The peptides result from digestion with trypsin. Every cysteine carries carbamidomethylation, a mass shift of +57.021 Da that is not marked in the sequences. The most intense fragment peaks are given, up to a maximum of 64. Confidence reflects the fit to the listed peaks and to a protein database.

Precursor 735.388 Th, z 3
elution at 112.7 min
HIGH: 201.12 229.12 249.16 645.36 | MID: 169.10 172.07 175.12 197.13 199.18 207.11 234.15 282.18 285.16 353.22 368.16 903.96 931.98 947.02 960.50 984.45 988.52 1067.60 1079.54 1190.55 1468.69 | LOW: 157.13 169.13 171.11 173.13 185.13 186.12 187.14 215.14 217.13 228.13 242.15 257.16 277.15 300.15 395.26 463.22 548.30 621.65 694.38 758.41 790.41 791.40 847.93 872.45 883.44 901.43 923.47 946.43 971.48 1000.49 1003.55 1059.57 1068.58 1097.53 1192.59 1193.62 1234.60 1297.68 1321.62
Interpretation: VELPALIFSHLTDELYESK, 0.99
Modifications: none
Calculated monoisotopic mass: 2203.1413 Da
Share of listed intensity explained: 35%
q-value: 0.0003
Precursor neutral mass: 2203.142 Da
Order not shown by the fragments: V1-E2, T12-E17, S18-K19
Assignments: 201.12 = a2; 229.12 = b2; 234.15 = y2; 282.18 = internal-LPA; 395.26 = internal-LPAL; 621.65 = y16(3+); 791.40 = y13(2+); 847.93 = y14(2+); 883.44 = y15(2+); 923.47 = y16-NH3(2+); 931.98 = y16(2+); 984.45 = y8; 988.52 = y17(2+); 1079.54 = y9-H2O; 1097.53 = y9; 1234.60 = y10; 1321.62 = y11; 1468.69 = y12